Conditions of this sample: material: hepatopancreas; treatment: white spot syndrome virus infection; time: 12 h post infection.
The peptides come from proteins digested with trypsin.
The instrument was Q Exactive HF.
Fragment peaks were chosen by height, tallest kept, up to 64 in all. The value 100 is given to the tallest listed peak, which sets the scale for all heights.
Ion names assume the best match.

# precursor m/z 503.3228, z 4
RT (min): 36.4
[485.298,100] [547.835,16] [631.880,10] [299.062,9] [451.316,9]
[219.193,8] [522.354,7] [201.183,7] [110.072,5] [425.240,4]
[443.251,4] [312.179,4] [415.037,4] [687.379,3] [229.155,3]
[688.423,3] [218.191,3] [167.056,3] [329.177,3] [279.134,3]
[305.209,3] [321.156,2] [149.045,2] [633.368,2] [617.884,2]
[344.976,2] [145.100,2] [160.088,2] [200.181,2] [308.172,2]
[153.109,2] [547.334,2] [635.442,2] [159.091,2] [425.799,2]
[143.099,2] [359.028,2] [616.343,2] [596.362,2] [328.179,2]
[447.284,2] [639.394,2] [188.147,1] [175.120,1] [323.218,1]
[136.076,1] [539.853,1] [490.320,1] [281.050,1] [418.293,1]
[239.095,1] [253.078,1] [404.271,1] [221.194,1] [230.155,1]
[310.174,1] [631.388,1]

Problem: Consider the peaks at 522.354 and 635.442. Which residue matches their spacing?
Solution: The distance between the peaks is 113.088, which fits the residue mass of leucine or isoleucine (L/I), 113.084.

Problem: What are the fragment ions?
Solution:
451.32	y1 +K(+304.21)
522.35	y2 +A
635.44	y3 +L
418.29	b1 +(+304.21)-L
425.80	b2++ +K(+304.21)
490.32	b3++ +E
547.84	b4++ +D
596.36	b5++ +P
631.88	b6++ +A
688.42	b7++ +L

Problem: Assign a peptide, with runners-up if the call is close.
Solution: (+304.21)-LK(+304.21)EDPALLAK(+304.21) 0.99

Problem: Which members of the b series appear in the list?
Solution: b1, b2, b3, b4, b5, b6 and b7.

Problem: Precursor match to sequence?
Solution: Using the theoretical m/z of 503.3236, one obtains an error of -1.6 ppm.